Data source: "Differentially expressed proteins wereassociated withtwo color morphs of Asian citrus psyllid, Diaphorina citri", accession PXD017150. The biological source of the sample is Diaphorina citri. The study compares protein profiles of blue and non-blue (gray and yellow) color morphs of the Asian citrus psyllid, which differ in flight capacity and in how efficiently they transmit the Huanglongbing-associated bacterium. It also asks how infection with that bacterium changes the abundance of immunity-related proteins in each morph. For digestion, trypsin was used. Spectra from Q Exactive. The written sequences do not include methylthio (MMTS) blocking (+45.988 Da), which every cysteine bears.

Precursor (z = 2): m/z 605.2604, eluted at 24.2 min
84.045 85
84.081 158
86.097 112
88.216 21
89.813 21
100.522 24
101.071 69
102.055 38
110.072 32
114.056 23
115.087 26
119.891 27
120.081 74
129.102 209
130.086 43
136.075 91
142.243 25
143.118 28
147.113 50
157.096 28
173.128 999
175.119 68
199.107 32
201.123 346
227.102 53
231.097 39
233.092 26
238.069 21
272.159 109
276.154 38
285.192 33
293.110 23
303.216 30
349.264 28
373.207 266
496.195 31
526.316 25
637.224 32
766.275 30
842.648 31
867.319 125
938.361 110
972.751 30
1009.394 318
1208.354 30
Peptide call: TVAATECDPEK
Match confidence: very strong
Modified residues: only the fixed ones | Formula: C48H80N12O20S2 | Monoisotopic mass: 1208.5053 Da | Intensity explained: 77% | Protein's organism: Diaphorina citri
Peak identities:
- 84.045: Imm-E-H2O
- 84.081: Imm-K-NH3
- 102.055: Imm-E
- 129.102: y1-H2O
- 130.086: y1-NH3
- 147.113: y1
- 173.128: a2
- 199.107: int(PE-CO)
- 201.123: b2
- 227.102: int(PE)
- 231.097: int(TE)
- 272.159: b3
- 276.154: y2
- 373.207: y3
- 496.195: y9-H2O²⁺
- 637.224: y5
- 766.275: y6
- 867.319: y7
- 938.361: y8
- 1009.394: y9